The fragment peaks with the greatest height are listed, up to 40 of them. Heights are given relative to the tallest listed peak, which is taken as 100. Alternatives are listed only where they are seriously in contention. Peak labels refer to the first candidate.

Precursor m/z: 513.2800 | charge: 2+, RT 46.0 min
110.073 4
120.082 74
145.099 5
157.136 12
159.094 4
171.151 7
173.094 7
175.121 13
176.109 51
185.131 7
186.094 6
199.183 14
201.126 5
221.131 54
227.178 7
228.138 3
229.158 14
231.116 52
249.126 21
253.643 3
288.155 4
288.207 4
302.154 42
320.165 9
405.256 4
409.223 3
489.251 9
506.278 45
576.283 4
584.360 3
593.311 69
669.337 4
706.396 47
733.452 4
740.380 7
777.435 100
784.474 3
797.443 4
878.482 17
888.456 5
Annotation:
777.435 y7
120.082 imm. F
593.311 y5
221.131 a2
231.116 b2-H2O
706.396 y6
506.278 y4
302.154 b3-H2O
249.126 b2
878.482 y8
175.121 y1
157.136 int AL-CO
320.165 b3
489.251 y4-NH3
173.094 int TA
185.131 int AL
145.099 int TA-CO
201.126 int LS
576.283 y5-NH3
288.155 y5-H2O²⁺
253.643 y4²⁺
409.223 y3
Suggested sequence: FTALSPSFR - very strong, 99%
Modifications: none
Precursor mass error: +11.0 ppm
Matched intensity: 80%
Observed mass: 1024.545 Da

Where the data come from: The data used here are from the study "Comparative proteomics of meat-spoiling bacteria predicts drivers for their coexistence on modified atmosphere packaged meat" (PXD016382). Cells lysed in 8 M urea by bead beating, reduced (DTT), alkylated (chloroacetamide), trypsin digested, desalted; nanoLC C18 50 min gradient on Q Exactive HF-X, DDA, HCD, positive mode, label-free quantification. Recorded for this sample: material: bacterial cells; medium: meat simulation medium; time: exponential growth phase. Proteolysis: trypsin. Run on Q Exactive HF-X, fragmented with HCD.